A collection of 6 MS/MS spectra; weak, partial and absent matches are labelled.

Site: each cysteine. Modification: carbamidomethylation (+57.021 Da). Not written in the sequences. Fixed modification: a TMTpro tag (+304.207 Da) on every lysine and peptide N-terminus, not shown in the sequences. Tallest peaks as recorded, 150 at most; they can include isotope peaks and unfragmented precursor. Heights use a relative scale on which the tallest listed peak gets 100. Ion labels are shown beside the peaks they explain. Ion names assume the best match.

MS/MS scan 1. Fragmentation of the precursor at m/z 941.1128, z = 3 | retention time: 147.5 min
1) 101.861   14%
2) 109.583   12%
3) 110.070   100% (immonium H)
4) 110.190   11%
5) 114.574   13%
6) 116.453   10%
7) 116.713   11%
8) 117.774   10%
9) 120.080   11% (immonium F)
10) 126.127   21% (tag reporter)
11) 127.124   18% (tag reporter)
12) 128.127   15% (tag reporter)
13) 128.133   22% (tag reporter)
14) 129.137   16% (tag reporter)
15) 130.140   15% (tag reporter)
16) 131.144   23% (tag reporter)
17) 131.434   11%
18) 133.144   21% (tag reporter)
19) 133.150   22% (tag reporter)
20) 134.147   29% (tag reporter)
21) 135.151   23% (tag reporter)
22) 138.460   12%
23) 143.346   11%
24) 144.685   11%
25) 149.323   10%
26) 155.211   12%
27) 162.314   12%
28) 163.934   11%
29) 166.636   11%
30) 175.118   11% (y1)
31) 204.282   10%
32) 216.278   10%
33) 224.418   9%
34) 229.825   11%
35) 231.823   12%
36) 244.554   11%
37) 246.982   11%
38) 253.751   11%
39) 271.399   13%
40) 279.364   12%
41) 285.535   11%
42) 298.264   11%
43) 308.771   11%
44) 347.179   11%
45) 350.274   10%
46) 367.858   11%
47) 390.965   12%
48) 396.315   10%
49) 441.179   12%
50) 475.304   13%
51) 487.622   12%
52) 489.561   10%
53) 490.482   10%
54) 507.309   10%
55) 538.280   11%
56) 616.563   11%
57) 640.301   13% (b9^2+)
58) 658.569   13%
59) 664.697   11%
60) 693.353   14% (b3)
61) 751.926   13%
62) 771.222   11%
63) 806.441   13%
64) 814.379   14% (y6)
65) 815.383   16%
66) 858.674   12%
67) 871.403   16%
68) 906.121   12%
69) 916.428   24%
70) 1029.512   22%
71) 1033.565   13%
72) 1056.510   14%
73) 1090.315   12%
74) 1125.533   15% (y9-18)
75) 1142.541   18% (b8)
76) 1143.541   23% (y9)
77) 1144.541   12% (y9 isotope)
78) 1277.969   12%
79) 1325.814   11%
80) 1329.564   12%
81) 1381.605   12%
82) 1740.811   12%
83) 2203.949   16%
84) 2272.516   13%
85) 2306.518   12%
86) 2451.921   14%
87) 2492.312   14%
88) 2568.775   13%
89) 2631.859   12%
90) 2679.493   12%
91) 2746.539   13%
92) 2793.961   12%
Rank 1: LCDFGSASHVADNDITPY[+79.9663]LVSR
How sure: high, 90%
Lower-ranked matches: none in contention
Mods: phosphorylation on Y18
Elemental formula: C113[13C]7H187N30[15N]2O42PS
Bonds covered: 6 of 21

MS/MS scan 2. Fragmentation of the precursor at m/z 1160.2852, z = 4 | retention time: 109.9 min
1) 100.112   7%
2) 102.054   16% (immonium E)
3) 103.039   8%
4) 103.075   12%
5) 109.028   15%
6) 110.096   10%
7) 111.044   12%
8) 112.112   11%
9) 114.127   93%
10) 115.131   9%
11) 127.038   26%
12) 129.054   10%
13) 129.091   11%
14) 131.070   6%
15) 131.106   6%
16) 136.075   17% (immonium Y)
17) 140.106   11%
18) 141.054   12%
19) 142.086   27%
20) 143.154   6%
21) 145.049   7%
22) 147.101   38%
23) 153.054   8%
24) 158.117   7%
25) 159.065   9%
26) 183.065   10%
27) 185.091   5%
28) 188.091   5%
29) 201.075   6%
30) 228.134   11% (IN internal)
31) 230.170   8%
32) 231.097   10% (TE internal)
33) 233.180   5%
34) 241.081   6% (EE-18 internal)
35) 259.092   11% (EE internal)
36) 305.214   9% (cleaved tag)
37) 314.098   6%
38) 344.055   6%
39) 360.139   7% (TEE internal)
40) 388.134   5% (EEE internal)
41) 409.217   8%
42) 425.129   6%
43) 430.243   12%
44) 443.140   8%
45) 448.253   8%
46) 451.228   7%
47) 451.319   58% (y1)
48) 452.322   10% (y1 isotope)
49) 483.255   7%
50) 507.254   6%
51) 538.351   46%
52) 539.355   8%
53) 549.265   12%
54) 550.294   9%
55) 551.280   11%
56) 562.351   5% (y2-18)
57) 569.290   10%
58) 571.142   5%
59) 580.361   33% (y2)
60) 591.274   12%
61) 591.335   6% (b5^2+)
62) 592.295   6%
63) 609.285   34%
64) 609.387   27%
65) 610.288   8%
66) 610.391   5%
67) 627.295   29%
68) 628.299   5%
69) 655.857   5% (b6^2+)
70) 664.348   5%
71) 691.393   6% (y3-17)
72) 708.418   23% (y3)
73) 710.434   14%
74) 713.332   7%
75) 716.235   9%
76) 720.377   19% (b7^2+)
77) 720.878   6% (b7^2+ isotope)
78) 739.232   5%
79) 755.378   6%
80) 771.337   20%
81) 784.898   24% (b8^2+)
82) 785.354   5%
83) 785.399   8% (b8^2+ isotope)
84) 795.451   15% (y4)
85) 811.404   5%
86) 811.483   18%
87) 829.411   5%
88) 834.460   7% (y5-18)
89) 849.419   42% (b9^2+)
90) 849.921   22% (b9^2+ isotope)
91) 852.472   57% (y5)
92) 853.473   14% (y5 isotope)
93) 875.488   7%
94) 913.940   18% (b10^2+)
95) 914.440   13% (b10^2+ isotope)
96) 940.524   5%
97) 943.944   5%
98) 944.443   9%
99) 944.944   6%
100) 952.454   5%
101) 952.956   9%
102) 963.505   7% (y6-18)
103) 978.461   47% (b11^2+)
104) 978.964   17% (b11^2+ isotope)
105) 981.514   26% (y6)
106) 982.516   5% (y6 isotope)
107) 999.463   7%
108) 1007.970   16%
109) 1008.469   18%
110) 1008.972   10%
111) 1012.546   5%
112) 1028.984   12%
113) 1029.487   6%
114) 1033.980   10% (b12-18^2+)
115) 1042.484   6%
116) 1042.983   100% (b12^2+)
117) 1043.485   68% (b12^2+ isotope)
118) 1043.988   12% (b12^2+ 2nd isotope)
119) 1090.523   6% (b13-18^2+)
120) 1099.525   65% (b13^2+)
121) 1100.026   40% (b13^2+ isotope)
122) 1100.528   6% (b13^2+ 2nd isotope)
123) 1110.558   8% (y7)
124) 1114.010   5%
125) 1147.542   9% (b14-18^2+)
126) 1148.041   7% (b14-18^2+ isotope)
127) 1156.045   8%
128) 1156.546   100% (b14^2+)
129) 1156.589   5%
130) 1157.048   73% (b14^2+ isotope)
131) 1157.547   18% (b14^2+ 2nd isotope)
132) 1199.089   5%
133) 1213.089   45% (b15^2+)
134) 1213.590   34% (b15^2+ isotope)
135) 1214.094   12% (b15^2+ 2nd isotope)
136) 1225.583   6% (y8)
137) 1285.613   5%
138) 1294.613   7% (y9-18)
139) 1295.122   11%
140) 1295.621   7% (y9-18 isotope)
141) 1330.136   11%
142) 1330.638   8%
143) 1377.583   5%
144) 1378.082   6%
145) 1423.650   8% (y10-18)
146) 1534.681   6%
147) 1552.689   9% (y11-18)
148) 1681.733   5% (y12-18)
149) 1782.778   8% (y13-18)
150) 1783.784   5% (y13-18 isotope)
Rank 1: GEKEEEEEEEEEINIY[+79.9663]AVTEEESDEEGSQEK
How sure: low, 45%
Lower-ranked matches: GEKEEEEEEEEEINIYAVTEEES[+79.9663]DEEGSQEK - very low, 35%; GEKEEEEEEEEEINIYAVT[+79.9663]EEESDEEGSQEK - very low, 20%

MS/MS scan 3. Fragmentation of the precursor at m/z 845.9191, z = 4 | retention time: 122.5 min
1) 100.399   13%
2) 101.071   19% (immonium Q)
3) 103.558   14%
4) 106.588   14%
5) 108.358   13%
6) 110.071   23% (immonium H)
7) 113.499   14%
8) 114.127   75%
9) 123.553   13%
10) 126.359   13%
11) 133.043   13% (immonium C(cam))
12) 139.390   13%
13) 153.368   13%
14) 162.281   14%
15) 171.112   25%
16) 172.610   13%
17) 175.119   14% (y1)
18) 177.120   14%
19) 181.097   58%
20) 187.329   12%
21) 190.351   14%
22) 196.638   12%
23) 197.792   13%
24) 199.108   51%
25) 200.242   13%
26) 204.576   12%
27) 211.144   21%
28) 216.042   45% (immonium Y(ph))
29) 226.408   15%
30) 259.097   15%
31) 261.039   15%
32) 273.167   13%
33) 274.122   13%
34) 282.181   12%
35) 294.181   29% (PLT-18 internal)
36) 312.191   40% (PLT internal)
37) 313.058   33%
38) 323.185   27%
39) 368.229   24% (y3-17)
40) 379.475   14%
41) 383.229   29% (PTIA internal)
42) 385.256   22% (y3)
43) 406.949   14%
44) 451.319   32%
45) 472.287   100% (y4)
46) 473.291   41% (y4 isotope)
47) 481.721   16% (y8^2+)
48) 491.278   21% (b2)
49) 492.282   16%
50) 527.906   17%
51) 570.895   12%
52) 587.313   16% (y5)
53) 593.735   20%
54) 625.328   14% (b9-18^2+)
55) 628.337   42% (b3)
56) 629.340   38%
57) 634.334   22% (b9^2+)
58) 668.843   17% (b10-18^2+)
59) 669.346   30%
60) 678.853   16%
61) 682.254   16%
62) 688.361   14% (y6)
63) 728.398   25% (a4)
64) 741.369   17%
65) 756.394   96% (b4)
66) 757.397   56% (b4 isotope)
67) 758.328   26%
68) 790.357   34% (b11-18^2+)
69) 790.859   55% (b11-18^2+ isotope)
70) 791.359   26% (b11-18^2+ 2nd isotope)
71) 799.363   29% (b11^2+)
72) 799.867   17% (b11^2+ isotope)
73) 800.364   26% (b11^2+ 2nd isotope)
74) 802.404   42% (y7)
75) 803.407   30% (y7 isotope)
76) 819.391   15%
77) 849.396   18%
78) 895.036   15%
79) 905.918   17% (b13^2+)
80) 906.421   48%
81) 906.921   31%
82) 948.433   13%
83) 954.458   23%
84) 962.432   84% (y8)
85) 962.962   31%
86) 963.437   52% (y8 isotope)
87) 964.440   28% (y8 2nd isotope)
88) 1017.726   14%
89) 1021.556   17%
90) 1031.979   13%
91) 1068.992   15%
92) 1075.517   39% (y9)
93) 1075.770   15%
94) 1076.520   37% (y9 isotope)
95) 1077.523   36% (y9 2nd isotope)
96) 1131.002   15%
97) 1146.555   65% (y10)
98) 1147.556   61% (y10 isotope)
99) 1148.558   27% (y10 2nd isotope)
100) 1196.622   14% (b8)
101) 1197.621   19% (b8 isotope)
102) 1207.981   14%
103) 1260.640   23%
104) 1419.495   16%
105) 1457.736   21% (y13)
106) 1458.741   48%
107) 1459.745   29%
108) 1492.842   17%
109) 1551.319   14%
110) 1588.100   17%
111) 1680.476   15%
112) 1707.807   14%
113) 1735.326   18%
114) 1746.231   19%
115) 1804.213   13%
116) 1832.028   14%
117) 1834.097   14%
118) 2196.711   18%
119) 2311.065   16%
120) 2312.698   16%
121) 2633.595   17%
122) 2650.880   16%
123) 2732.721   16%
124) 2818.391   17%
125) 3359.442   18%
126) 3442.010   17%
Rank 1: ADHQPLTEASY[+79.9663]VNLPTIALCNTDSPLR
How sure: low, 60%
Lower-ranked matches: ADHQPLTEAS[+79.9663]YVNLPTIALCNTDSPLR - very low, 30%; ADHQPLT[+79.9663]EASYVNLPTIALCNTDSPLR - very low, 10%

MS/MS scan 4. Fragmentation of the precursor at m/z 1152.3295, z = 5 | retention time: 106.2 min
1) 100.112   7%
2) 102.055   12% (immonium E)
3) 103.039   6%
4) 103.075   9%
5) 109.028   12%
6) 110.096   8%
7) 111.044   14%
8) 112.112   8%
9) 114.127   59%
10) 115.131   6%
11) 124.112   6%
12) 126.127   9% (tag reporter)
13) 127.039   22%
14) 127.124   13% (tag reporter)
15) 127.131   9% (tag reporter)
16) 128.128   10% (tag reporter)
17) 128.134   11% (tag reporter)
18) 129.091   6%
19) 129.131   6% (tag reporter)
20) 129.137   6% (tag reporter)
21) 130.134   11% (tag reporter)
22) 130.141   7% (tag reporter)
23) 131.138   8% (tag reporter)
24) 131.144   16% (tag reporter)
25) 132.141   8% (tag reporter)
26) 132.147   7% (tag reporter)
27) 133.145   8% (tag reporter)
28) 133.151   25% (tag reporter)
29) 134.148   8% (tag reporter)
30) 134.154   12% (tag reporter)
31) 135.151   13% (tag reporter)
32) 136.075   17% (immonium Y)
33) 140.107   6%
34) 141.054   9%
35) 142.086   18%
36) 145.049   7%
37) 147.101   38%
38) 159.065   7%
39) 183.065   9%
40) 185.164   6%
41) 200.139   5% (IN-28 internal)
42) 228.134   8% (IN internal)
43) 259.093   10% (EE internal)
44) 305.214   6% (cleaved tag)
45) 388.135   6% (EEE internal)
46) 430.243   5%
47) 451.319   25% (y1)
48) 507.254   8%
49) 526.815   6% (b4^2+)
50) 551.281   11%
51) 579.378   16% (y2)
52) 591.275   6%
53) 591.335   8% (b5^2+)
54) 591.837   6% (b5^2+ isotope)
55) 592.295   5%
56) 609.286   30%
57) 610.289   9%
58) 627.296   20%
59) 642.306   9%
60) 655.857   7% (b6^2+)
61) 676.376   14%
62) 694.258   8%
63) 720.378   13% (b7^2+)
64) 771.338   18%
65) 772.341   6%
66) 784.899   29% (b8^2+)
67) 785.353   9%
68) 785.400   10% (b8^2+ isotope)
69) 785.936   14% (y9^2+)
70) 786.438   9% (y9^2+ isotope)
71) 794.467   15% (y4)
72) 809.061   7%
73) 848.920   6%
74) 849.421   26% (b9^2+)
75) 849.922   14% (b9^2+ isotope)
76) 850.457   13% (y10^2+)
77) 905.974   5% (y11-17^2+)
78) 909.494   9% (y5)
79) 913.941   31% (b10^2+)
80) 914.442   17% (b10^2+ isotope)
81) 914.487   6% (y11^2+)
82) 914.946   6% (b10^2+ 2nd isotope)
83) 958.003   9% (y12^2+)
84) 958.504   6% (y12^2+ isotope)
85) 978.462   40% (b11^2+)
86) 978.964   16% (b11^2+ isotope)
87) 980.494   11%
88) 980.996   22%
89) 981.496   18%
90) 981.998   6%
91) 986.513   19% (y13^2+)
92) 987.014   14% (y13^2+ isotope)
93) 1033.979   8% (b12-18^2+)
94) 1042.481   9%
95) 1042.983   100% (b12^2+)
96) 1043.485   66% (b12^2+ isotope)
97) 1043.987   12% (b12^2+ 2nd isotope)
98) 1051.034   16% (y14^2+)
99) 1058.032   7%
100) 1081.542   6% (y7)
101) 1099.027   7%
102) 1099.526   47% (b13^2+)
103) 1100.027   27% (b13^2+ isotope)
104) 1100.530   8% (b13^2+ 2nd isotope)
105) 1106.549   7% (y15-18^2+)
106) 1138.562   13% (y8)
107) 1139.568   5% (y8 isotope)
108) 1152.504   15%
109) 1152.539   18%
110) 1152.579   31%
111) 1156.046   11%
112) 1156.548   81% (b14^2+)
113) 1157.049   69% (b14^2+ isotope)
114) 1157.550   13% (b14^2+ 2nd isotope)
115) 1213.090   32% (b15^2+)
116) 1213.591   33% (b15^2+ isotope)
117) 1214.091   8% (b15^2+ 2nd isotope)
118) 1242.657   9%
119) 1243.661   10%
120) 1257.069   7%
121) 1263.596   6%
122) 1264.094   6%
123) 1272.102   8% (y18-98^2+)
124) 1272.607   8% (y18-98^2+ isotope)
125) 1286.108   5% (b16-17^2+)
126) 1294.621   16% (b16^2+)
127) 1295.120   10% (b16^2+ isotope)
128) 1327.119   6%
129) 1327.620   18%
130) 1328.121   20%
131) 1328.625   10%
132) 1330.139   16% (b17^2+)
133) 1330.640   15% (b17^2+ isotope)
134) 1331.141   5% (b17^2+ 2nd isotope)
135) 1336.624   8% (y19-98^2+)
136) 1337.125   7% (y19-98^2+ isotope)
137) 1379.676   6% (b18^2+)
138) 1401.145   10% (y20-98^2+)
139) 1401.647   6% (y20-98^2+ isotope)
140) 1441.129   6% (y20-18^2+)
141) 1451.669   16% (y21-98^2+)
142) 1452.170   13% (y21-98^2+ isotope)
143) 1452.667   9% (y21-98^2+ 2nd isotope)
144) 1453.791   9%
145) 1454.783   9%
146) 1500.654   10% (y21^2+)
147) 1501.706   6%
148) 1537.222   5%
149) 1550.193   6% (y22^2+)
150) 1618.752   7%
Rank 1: GEKEEEEEEEEEINIYAVTEEES[+79.9663]DEEGSQEKGGDDSQQK
How sure: high, 85%
Lower-ranked matches: other - very low, 15%
Mods: phosphorylation on S23
Elemental formula: C211[13C]28H375N50[15N]8O102P
Bonds covered: 27 of 38
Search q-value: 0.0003

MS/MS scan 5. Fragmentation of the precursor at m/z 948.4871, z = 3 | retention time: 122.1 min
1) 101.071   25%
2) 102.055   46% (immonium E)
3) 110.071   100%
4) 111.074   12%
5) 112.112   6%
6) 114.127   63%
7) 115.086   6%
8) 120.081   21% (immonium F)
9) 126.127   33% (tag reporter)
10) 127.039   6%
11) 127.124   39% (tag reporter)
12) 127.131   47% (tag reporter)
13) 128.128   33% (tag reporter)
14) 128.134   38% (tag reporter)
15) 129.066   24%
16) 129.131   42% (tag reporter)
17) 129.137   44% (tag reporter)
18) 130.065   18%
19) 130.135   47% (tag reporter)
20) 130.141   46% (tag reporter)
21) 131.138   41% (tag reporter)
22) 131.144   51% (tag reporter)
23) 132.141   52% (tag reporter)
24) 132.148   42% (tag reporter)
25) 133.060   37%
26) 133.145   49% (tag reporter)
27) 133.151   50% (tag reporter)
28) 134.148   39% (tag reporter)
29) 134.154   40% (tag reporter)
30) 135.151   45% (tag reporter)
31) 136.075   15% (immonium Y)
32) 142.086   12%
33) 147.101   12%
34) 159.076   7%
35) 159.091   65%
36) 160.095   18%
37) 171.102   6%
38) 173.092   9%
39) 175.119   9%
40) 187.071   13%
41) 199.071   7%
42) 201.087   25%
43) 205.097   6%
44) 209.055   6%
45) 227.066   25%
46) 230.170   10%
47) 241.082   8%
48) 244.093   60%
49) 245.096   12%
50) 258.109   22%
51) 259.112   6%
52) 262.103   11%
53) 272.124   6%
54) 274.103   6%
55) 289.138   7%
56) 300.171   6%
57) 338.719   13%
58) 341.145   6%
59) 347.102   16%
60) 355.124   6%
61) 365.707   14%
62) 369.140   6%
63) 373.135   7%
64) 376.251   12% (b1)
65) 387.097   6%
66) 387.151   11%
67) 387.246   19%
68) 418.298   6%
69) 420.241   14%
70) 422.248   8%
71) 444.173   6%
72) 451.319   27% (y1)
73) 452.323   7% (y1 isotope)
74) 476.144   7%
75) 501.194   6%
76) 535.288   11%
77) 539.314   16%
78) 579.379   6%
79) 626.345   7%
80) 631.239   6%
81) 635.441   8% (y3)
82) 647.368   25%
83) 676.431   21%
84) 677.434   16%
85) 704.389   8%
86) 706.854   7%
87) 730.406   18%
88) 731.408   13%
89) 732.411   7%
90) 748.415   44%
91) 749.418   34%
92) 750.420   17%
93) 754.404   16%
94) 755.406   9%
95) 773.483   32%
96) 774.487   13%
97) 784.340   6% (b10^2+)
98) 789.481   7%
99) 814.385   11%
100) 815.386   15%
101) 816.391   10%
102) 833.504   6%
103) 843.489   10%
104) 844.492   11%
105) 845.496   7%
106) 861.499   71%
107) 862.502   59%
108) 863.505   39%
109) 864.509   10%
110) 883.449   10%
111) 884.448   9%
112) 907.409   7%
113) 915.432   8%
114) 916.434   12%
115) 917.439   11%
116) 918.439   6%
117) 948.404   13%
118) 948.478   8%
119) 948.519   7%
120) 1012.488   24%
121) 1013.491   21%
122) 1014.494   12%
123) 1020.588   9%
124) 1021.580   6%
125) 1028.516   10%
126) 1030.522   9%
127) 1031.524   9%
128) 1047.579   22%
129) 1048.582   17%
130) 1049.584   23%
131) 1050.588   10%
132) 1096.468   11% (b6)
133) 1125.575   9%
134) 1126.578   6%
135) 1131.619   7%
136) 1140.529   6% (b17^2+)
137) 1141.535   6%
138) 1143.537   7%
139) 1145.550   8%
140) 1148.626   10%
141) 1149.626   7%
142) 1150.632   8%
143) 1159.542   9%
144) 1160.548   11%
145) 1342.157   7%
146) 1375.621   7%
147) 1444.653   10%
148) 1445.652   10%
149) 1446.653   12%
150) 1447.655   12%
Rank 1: AY[+79.9663]TNFDAERDALNIETAIK
How sure: very low, 35%
Lower-ranked matches: AYT[+79.9663]NFDAERDALNIETAIK - very low, 35%; AYTNFDAERDALNIET[+79.9663]AIK - very low, 15%

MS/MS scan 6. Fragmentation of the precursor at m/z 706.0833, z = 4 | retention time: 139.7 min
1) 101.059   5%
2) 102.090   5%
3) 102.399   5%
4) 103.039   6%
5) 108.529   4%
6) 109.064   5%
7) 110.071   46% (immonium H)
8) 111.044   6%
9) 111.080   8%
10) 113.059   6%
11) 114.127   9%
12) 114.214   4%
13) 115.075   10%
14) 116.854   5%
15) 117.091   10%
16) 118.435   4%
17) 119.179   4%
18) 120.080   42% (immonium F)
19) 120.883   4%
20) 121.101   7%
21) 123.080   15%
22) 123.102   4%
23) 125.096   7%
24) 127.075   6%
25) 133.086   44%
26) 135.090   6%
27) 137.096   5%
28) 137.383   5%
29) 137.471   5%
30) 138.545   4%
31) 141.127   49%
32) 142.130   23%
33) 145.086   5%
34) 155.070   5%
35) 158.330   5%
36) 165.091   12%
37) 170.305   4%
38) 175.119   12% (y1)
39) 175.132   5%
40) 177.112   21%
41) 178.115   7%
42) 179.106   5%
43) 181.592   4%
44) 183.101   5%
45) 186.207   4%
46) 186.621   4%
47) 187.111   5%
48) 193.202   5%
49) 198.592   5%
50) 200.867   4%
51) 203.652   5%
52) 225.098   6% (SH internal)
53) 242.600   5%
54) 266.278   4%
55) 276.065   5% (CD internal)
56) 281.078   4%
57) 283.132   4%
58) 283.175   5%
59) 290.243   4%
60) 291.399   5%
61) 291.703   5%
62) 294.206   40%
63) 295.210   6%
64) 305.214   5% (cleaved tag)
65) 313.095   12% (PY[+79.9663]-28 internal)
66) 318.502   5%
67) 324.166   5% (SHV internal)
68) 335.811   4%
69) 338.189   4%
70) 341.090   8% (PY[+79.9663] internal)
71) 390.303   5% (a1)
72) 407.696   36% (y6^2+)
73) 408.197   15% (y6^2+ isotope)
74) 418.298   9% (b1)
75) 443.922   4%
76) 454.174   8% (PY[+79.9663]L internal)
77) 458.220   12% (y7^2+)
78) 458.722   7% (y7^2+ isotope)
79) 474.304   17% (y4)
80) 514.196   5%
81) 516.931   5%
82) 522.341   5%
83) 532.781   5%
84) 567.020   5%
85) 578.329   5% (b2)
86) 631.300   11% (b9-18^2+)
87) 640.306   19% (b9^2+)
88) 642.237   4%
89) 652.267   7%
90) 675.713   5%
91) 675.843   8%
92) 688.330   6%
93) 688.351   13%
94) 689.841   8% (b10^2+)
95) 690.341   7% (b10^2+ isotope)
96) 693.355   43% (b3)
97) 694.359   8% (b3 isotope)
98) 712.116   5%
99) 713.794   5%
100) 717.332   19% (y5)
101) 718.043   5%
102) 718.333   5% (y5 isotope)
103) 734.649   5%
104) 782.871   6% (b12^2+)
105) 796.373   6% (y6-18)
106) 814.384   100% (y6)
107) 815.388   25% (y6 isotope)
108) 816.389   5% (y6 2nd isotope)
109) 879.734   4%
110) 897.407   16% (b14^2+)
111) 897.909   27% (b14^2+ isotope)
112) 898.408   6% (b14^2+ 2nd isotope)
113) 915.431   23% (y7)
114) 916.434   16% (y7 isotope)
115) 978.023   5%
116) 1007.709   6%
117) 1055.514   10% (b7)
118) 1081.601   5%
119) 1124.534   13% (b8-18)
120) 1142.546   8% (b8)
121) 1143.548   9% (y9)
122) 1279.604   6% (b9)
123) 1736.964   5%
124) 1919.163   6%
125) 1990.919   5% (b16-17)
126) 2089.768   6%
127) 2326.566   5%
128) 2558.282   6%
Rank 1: LCDFGSASHVADNDITPY[+79.9663]LVSR
How sure: very high, 99%
Lower-ranked matches: none in contention
Mods: phosphorylation on Y18
Elemental formula: C113[13C]7H187N30[15N]2O42PS
Bonds covered: 15 of 21
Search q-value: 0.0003

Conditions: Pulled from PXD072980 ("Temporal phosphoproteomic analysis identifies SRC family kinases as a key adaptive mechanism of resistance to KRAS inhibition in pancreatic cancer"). The biological source of the sample is Homo sapiens. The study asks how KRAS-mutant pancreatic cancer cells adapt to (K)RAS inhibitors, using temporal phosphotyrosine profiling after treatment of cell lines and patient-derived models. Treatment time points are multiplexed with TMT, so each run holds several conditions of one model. Digestion of the proteins employed trypsin. Instrument: Orbitrap Exploris 480 (fragmentation by HCD).